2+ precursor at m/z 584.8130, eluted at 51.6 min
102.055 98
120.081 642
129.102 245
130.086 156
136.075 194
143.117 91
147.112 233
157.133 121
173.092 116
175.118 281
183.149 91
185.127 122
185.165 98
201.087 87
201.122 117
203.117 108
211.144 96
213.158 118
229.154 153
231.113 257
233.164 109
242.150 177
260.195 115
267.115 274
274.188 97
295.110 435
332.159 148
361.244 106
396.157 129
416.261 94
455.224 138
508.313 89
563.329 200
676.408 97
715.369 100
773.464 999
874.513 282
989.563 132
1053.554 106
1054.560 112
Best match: M(ox)FTPLFALGR, firm, 99%
Modifications: oxidation on M1
Error: +0.3 ppm
Backbone bonds with an ion: 6 of 9
Order not fixed by the main ion series: M1-F2, A7-G9
Fragment ions: y_1 +R (175.118) | y_4 +ALG (416.261) | y_5 +F (563.329) | y_6 +L (676.408) | y_7 +P (773.464) | y_8 +T (874.513) | b_2 +M(ox)F (295.110) | b_3 +T (396.157) | b_2-CH4SO (231.113) | b_3-CH4SO (332.159) | a_2 (267.115) | internal-AL-CO (157.133) | internal-PL-CO (183.149) | internal-AL (185.127) | internal-PL (211.144) | internal-ALG (242.150) | imm F (120.081)

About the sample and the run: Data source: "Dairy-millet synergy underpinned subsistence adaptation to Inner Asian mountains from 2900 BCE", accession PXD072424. Palaeoproteomic analysis of archaeological human dental calculus from a long-used mountain cemetery, spanning about 3000 BCE to 1400 CE. It traces dairy consumption, including the milk species, over time alongside isotope evidence for millet consumption. Each run is calculus from one individual, with one individual injected twice. Recorded for this sample: organism: Homo sapiens; material: dental calculus; extract: EDTA demineralization, FASP tryptic digest. Protease used: trypsin. Mass spectrometer: Q Exactive HF.